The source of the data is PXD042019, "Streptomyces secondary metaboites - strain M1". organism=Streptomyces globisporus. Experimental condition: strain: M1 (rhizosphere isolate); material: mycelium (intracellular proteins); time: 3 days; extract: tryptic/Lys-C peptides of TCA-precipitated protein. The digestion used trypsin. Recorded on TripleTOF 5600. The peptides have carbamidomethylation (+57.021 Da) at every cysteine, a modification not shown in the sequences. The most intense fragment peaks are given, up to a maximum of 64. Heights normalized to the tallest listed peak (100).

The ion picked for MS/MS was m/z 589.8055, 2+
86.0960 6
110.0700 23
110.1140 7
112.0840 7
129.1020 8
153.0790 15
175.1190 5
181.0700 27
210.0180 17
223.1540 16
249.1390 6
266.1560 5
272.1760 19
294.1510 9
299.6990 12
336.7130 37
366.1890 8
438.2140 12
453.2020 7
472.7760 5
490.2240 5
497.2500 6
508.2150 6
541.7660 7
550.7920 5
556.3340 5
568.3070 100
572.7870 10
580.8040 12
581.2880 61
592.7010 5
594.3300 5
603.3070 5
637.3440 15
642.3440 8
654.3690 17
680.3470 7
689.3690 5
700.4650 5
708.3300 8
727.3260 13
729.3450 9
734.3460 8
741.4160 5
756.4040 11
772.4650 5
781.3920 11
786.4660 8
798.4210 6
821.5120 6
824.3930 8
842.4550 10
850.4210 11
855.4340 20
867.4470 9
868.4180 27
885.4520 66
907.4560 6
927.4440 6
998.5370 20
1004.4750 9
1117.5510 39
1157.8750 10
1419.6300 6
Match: (carb)-HLSGSPERPR
Confidence in the match: tentative
Also possible: (carb)-HISGSPERPR (tentative)
I/L variants: identical fragment masses.
Measured neutral mass: 1177.596 Da
Peak labels (top candidate):
86.0960 Imm-L/I
110.0700 Imm-H
153.0790 a1
175.1190 y1
181.0700 b1
266.1560 a2
272.1760 y2
294.1510 b2
438.2140 b4
580.8040 precursor-H2O++
581.2880 precursor-NH3++
637.3440 y5-NH3
654.3690 y5
781.3920 y7-NH3
798.4210 y7
867.4470 y8-H2O
868.4180 y8-NH3
885.4520 y8
907.4560 b8
998.5370 y9
1004.4750 b9